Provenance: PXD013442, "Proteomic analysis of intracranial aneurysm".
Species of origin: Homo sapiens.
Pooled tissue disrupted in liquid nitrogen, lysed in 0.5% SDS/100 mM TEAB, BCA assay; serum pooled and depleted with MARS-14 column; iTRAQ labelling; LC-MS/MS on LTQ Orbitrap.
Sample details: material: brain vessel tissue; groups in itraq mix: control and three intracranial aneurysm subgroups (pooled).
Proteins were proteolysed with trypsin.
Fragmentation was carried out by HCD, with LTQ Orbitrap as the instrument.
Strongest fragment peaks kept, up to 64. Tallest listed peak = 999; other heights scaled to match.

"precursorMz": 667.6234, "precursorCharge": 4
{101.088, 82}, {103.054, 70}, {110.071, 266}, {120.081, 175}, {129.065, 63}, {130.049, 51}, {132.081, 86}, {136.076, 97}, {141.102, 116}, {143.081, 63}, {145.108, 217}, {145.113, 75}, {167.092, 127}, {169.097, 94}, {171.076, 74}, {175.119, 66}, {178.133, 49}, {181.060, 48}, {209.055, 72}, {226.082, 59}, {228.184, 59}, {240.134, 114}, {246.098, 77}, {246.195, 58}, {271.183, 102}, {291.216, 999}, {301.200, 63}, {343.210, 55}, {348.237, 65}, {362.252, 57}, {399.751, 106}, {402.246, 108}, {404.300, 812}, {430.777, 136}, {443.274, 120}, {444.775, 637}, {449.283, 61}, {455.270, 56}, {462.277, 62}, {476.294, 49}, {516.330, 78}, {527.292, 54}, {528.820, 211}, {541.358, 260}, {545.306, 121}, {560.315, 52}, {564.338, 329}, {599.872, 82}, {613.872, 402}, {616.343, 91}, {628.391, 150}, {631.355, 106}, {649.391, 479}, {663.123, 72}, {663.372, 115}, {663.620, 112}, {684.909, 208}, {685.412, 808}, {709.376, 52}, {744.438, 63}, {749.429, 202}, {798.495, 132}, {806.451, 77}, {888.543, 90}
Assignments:
y1: 291.22
y2: 404.30
y3: 541.36
y3++: 271.18
y4: 628.39
y5: 685.41
y5++: 343.21
y6: 798.50
y6++: 399.75
b4: 545.31
b5: 616.34
b6: 888.54
b6++: 444.78
b8++: 528.82
b9++: 564.34
b10++: 613.87
b11++: 649.39
b12++: 684.91
b13++: 749.43
b14++: 806.45
y7-H2O++: 455.27
b4-H2O: 527.29
p-H2O++++: 663.12
p-NH3++++: 663.37
int PA-CO: 141.10
int AA: 143.08
int PA: 169.10
int PAA: 240.13
int SEAK[+144.1021]: 560.32
Imm-H: 110.07
tag ion: 145.11
p-NH3++++ M+1: 663.62
Call: [+144.1021]-LASEAK[+144.1021]PAAVAAENEEIGSHIK[+144.1021]
Match confidence: 0.99
Modified residues: an iTRAQ 4-plex tag on the N-terminus, an iTRAQ 4-plex tag on K6 and an iTRAQ 4-plex tag on K22
Calculated monoisotopic mass: 2666.4605 Da
Precursor error: +1.5 ppm
Cleavages seen: 16 of 21
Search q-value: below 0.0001
Observed mass: 2666.464 Da